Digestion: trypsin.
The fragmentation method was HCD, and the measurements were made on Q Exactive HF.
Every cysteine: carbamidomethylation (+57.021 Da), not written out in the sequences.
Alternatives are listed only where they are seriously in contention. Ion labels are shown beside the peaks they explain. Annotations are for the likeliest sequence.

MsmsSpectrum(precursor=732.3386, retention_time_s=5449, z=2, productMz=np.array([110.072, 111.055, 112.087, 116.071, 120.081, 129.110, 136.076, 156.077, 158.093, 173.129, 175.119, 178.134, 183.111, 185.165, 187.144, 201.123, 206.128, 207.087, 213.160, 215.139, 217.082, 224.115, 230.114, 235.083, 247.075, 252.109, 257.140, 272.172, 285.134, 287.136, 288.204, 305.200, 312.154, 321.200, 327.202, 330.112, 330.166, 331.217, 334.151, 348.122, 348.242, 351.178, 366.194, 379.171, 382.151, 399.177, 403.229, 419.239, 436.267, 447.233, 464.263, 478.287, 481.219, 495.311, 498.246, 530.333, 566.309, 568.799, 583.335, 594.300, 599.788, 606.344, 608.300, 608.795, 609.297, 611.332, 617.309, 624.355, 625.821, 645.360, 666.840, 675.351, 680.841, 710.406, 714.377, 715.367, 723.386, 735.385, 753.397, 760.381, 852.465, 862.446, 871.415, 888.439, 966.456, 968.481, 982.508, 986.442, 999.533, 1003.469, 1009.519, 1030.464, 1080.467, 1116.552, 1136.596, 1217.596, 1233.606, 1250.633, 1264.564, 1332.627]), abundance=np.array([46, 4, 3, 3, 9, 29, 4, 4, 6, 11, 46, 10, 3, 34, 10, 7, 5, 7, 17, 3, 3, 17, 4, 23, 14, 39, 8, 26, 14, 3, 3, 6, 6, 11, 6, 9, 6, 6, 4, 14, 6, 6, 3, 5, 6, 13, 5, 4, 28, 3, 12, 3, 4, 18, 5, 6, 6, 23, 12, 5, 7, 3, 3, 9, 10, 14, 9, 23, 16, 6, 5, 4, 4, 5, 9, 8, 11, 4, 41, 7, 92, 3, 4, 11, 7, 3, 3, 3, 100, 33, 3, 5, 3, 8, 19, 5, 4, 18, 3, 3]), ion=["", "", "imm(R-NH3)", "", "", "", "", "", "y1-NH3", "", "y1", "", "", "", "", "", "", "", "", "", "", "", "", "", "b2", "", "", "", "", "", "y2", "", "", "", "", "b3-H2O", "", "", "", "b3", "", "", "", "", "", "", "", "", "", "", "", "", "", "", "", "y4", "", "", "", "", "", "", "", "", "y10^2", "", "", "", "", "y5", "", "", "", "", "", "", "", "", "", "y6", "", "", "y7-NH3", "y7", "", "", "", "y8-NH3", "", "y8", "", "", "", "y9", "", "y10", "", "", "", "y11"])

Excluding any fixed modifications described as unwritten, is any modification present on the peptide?
No modifications to list.

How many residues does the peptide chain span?
Peptide length = 12 residues.

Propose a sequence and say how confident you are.
MDTIDQDDELIR (high, 99%)

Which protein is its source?
Ubiquitin carboxyl-terminal hydrolase 9X (USP9X, Q93008), residues 1956 to 1967.

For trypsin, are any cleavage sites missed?
It has none.